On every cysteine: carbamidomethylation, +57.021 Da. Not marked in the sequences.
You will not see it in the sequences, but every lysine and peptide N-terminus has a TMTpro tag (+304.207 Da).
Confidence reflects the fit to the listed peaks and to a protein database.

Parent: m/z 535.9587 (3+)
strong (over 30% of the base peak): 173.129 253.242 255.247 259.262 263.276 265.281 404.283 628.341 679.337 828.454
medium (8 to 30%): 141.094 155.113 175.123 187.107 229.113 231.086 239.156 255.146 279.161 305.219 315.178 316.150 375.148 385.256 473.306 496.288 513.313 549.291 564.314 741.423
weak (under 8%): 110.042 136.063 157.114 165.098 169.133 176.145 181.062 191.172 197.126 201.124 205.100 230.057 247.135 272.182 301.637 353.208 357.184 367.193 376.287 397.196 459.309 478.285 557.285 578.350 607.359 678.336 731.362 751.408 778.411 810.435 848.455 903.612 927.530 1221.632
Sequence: VCDVSLDQLPR
Confidence: secure
Modified residues: only the fixed ones | Formula: C62[13C]7H117N17[15N]2O22S | Calculated monoisotopic mass: 1604.8517 Da | Mass error: +1.6 ppm | Share of listed intensity explained: 28% | From protein: Phosphoglycerate mutase (Bpgm, G3IE24) | Measured neutral mass: 1604.854 Da
Peak identities: {"y2-NH3": 255.146, "int SLD": 316.150, "a1": 376.287, "y3": 385.256, "b1": 404.283, "y4-NH3": 496.288, "y4": 513.313, "b2": 564.314, "y5": 628.341, "b3": 679.337, "y6": 741.423, "b4": 778.411, "y7-H2O": 810.435, "y7": 828.454, "y8": 927.530, "b8": 1221.632}

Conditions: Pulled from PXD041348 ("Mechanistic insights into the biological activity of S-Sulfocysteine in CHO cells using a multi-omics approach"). The origin of the sample is Cricetulus griseus. Experimental condition: run type: fraction series; strain: CHO-K1 GS; material: cells; extract: tryptic peptides, high pH reversed-phase fraction; fraction: fraction 2. The proteins had been digested by trypsin. MS/MS acquired on timsTOF Pro.